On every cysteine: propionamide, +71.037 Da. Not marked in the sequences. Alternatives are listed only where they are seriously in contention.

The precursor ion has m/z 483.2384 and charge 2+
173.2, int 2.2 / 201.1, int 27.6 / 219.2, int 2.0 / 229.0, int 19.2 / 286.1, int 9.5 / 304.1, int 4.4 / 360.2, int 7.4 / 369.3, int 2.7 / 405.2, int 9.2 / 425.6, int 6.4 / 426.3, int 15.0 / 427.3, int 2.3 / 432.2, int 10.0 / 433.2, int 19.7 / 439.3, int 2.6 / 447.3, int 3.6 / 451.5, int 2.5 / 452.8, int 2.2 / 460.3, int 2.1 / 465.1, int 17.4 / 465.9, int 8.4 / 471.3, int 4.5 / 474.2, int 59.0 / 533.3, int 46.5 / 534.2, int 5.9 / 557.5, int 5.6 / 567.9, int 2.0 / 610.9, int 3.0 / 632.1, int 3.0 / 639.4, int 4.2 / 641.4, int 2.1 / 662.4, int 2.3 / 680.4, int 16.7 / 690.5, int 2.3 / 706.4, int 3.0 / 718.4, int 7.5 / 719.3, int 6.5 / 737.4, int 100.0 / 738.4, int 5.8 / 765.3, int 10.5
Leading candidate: DLGFTQER (prob. 0.99)
Mods: none; Molecular formula: C41H64N12O15; Mass error: +0.9 ppm; Share of listed intensity explained: 72%; Backbone bonds with an ion: 5 of 7; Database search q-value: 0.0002; Neutral mass: 964.462 Da; Order taken from the database: D1-L2, E7-R8
Peak identities: y2+ = 304.1, y3+ = 432.2, y4+ = 533.3, y5+ = 680.4, y6+ = 737.4, y6++ = 369.3, b2+ = 229.0, b3+ = 286.1, b4+ = 433.2, b5+ = 534.2, a2+ = 201.1, a4+ = 405.2, p-H2O++ = 474.2, y6+ iso1 = 738.4

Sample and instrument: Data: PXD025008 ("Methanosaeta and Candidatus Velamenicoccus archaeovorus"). Experimental condition: run type: fraction series; organism: Methanosaeta and Candidatus Velamenicoccus archaeovorus (enrichment culture); material: cells; medium: methanogenic medium with limonene as carbon source; extract: 10 000 S pellet (10kS cells); fraction: gel slice 02. Digest: trypsin. Acquisition: CID on LTQ Orbitrap Velos. Low-resolution MS/MS; allow 0.5 m/z on fragment masses.